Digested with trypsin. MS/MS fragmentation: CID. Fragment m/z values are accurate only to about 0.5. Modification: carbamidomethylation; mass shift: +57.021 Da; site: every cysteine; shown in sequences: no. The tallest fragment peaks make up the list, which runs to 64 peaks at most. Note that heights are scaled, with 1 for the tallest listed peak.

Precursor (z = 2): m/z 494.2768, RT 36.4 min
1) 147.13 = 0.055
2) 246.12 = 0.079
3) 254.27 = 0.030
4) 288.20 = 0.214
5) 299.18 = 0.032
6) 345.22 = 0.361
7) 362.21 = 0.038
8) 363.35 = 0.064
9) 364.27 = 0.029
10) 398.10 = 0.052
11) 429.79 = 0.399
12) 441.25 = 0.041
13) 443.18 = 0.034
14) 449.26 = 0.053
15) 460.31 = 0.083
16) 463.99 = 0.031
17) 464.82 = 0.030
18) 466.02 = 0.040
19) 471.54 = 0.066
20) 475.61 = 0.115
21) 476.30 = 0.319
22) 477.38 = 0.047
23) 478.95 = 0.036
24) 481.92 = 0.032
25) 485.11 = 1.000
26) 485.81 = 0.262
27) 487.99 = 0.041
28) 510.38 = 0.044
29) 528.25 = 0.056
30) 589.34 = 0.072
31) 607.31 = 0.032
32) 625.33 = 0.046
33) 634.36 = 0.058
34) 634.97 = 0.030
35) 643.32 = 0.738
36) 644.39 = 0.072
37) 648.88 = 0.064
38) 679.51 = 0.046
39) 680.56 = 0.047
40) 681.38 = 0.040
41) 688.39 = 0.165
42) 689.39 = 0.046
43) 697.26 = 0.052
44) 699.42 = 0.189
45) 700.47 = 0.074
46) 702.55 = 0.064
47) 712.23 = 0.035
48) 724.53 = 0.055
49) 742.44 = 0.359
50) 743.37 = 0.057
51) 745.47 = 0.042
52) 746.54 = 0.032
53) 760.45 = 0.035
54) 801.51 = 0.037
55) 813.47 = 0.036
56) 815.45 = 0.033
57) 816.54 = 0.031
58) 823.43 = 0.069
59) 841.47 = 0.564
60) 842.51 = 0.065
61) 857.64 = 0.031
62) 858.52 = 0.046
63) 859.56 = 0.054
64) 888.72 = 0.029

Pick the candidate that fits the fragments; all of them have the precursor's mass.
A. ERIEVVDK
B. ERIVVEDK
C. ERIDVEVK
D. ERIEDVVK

ERIEDVVK, listed as D. A count of matched b and y ions gives 9 for A, 9 for B, 8 for C and 12 for D.

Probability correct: 99%
Fragment matches:
147.13: y1
246.12: y2
345.22: y3
429.79: y7++
460.31: y4
485.11: precursor-H2O++
510.38: b4-H2O
528.25: b4
589.34: y5
625.33: b5-H2O
643.32: b5
644.39: b5 isotope
742.44: b6
743.37: b6 isotope
813.47: a7
823.43: b7-H2O
841.47: b7
842.51: b7 isotope
858.52: y7